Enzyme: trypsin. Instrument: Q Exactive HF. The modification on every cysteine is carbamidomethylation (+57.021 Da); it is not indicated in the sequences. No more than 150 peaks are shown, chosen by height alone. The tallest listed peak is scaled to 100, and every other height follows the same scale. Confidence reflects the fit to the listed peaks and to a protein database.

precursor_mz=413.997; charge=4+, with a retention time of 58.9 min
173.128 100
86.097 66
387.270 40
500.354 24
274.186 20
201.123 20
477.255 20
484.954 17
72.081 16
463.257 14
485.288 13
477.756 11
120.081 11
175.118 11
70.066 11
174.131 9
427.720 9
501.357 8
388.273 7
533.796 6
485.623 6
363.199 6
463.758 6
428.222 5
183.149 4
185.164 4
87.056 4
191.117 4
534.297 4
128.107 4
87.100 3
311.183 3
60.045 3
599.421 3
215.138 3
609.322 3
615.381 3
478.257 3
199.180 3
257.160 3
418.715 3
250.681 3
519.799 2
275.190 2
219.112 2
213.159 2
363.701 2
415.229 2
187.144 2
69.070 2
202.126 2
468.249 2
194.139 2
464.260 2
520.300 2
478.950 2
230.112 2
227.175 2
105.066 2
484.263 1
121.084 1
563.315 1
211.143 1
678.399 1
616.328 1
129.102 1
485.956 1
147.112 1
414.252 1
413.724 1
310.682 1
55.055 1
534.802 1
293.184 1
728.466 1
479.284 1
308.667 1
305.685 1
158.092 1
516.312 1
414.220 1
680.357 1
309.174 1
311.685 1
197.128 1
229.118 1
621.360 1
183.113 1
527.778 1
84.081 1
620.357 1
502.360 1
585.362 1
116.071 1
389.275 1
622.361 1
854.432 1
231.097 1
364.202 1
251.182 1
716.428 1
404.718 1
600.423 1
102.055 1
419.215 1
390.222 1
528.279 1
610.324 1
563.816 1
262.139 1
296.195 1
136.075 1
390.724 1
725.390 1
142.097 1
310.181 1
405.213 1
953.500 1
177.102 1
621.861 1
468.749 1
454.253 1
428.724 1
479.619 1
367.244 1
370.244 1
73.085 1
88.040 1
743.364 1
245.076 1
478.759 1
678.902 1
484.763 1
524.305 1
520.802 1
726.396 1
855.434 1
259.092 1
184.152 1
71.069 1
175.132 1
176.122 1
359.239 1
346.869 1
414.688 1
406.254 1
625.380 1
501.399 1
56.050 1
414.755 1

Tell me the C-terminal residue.
R (arginine).

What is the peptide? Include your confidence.
SIPIRKDDEVLIVR
Assignment confidence: 0.99

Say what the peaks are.
175.118 = y1 +R; 274.186 = y2 +V; 387.270 = y3 +I; 194.139 = y3++; 500.354 = y4 +L; 250.681 = y4++; 599.421 = y5 +V; 728.466 = y6 +E; 678.399 = y11++; 484.954 = y12+++ +P; 201.123 = b2 +SI; 463.257 = b8++; 309.174 = b8+++; 527.778 = b9++ +E; 158.092 = y1-NH3; 257.160 = y2-NH3; 370.244 = y3-NH3; 183.113 = b2-H2O; 454.253 = b8-H2O++; 60.045 = a1; 173.128 = a2; 183.149 = IP-CO internal; 185.164 = VL-CO internal; 199.180 = LI-CO internal; 211.143 = IP internal; 213.159 = VL internal; 227.175 = LI internal; 229.118 = EV internal; 245.076 = DE internal; 367.244 = PIR internal; 725.390 = PIRKDD internal; 70.066 = imm. P; 72.081 = imm. V; 84.081 = imm. K-NH3; 86.097 = imm. L/I; 88.040 = imm. D; 102.055 = imm. E; 71.069 = imm. P M+1; 73.085 = imm. V M+1; 87.100 = imm. L/I M+1; 174.131 = a2 M+1; 176.122 = y1 M+1; 184.152 = IP-CO internal M+1; 202.126 = b2 M+1; 251.182 = y4++ M+1; 275.190 = y2 M+1; 388.273 = y3 M+1; 389.275 = y3 M+2; 463.758 = b8++ M+1; 464.260 = b8++ M+2; 485.288 = y12+++ M+1; 485.623 = y12+++ M+2; 485.956 = y12+++ M+3; 501.357 = y4 M+1; 502.360 = y4 M+2; 528.279 = b9++ M+1; 600.423 = y5 M+1; 678.902 = y11++ M+1; 726.396 = PIRKDD internal M+1

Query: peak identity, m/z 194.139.
m/z 194.139 is identified as y3++, representing the last 3 residues (IVR), charge 2+.

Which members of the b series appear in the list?
b2, b8 and b9.

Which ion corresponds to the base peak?
Ion a2 is the peak at m/z 173.128: the first 2 residues (SI), charge 1+, minus CO.